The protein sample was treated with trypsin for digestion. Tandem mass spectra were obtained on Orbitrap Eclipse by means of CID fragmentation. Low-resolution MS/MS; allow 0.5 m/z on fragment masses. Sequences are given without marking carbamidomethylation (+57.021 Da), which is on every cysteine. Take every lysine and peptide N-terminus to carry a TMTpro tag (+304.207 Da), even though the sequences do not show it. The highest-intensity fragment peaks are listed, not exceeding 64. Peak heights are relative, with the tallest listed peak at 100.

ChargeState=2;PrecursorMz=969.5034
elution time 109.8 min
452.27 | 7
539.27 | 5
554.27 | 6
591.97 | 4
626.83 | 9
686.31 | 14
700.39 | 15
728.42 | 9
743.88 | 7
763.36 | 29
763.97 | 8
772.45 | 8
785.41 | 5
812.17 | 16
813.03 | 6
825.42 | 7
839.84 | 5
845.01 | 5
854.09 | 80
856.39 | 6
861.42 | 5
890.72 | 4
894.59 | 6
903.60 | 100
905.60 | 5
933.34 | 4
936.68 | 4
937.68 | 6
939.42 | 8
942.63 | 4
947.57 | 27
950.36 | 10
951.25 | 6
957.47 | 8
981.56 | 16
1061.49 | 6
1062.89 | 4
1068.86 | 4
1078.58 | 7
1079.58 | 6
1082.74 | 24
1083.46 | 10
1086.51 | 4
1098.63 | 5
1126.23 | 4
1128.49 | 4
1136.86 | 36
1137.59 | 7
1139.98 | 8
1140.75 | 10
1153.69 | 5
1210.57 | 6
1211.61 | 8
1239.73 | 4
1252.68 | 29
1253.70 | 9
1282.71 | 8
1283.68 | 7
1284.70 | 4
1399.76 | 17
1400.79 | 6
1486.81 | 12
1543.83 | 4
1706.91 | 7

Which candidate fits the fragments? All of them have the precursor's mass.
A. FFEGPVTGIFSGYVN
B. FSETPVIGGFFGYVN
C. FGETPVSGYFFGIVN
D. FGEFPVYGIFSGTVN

Choose A, FFEGPVTGIFSGYVN. Matched b and y ions by option: 17 for A, 7 for B, 4 for C and 7 for D.

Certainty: 0.99
Fragment ions: 539.27: y5, 686.31: y6, 700.39: a3, 728.42: b3, 785.41: b4, 856.39: y8, 939.42: y9-H2O, 957.47: y9, 981.56: b6, 1082.74: b7, 1153.69: y11, 1210.57: y12, 1252.68: b9, 1253.70: b9 M+1, 1399.76: b10, 1400.79: b10 M+1, 1486.81: b11 or y14, 1543.83: b12, 1706.91: b13